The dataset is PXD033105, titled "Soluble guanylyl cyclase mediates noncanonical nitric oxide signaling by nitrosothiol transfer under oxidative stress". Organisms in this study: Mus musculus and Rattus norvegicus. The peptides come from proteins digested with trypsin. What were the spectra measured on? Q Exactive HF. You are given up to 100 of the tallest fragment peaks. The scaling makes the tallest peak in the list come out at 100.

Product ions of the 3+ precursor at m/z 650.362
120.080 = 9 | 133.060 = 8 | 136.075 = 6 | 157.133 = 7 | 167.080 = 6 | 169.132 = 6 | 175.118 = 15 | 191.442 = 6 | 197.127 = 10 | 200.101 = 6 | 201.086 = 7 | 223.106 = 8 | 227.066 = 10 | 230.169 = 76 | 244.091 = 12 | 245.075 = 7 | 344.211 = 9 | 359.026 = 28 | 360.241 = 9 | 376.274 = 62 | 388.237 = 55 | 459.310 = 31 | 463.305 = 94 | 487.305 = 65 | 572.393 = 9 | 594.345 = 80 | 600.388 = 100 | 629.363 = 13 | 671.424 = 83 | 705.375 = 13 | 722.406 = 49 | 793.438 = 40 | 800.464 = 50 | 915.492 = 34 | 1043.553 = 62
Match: [TMT6plex]-GTVLAEDQLAQMSK[TMT6plex], probability 0.99
Modified residues: a TMT 6/10/11-plex tag on the N-terminus and a TMT 6/10/11-plex tag on K14; Chemical formula: C78[13C]8H147N19[15N]2O27S; Calculated monoisotopic mass: 1948.0705 Da; Intensity explained: 88%; Bonds covered: 12 of 13; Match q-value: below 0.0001; Observed mass: 1948.064 Da; Stretches of unproven order: G1-T2
Annotated peaks:
376.274  y1+
463.305  y2+
594.345  y3+
722.406  y4+
793.438  y5+
388.237  b2+
487.305  b3+
600.388  b4+
671.424  b5+
800.464  b6+
915.492  b7+
1043.553  b8+
705.375  y4-NH3+
360.241  a2+
459.310  a3+
572.393  a4+
200.101  internal AQ
201.086  internal AE
227.066  internal ED-H2O
244.091  internal DQ
245.075  internal ED
230.169  intact tag